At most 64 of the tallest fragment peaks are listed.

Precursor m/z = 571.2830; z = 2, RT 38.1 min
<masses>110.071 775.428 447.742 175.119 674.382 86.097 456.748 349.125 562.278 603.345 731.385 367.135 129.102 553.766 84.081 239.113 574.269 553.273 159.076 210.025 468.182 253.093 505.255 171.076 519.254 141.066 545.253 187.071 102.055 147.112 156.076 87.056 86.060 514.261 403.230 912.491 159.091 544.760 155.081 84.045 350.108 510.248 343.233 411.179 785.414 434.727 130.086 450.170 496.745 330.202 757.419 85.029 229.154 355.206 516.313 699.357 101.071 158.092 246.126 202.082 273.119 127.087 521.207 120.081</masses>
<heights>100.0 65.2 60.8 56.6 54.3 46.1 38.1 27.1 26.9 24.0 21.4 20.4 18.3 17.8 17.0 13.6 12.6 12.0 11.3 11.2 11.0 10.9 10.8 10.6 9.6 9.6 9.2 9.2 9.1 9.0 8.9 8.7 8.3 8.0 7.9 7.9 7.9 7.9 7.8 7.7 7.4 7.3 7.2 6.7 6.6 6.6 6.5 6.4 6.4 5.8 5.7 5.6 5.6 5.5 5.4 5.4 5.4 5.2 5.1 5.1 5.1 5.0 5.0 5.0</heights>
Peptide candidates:
1. NN(+0.98)HTASILDR | 0.75
2. N(+0.98)NHTASILDR | 0.20
Protein match: CD63 antigen (CD63, P08962); Position in protein: 129-138; Taxon: Homo sapiens; Precursor neutral mass: 1140.551 Da
Assignments under the best match: 110.07 [H immonium], 775.43 [y7], 447.74 [y8-H2O++], 175.12 [y1], 674.38 [y6], 86.10 [L/I immonium], 456.75 [y8++], 349.13 [b3-H2O], 562.28 [precursor-H2O++], 603.35 [y5], 367.14 [b3], 239.11 [int. HT], 159.08 [int. AS], 468.18 [b4], 253.09 [int. N(+0.98)H], 505.26 [y9-H2O++], 141.07 [int. AS-H2O], 87.06 [a1], 514.26 [y9++], 403.23 [y3], 912.49 [y8], 350.11 [b3-NH3], 450.17 [b4-H2O], 757.42 [y7-H2O], 516.31 [y4], 158.09 [y1-NH3], 202.08 [a2], 273.12 [y2-NH3], 521.21 [b5-H2O]

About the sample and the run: Taxonomy: Homo sapiens. The sample: material: lung tissue; clinical group: adjacent non-malignant lung tissue; method: nanoLC-MS/MS, Q Exactive Plus, data-dependent, label-free. The enzyme used for digestion was trypsin. The fragmentation method was HCD.